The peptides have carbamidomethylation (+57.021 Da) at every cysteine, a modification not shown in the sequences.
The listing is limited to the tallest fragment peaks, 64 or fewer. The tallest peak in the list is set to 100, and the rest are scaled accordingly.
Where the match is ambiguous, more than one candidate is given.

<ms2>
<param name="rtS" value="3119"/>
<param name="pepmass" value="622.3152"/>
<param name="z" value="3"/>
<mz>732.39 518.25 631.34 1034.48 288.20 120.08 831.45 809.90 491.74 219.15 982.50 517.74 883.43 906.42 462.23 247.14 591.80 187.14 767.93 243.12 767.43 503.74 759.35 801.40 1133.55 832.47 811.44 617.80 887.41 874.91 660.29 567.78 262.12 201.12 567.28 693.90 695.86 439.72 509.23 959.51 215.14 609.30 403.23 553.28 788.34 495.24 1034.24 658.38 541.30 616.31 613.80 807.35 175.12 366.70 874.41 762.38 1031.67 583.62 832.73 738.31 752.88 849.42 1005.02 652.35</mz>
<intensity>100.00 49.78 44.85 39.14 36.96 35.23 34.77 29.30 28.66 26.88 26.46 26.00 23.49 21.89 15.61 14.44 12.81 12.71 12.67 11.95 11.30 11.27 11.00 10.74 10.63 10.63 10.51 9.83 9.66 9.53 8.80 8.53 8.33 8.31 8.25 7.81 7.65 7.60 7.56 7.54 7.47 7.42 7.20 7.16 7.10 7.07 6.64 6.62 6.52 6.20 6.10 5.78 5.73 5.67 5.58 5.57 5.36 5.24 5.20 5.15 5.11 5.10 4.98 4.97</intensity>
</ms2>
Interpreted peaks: 175.12 -> y1; 288.20 -> y2; 403.23 -> y3; 518.25 -> y4; 631.34 -> y5; 732.39 -> y6; 366.70 -> y6^2; 831.45 -> y7; 959.51 -> y8; 695.86 -> y11^2; 752.88 -> y12^2; 809.90 -> y13^2; 883.43 -> y14^2; 247.14 -> b2; 759.35 -> b6; 906.42 -> b7; 1034.48 -> b8; 517.74 -> b8^2; 1133.55 -> b9; 567.28 -> b9^2; 617.80 -> b10^2; 874.91 -> y14-17^2; 509.23 -> b8-17^2; 219.15 -> a2; 616.31 -> precursor-18^3; 187.14 -> internal TI-28; 201.12 -> internal VT; 215.14 -> internal TI; 262.12 -> internal FN; 120.08 -> Imm-F; 567.78 -> b9^2+i
Candidates, best first:
1. VFNNHFFQVTIDDLR (secure, 99%)
PTMs: none; Molecular formula: C86H125N23O24; Bond coverage: 13 of 14; Neutral mass: 1863.924 Da; Residues the ladder does not order: H5-F6

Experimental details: The method of fragmentation was HCD. Material: synthetic peptides.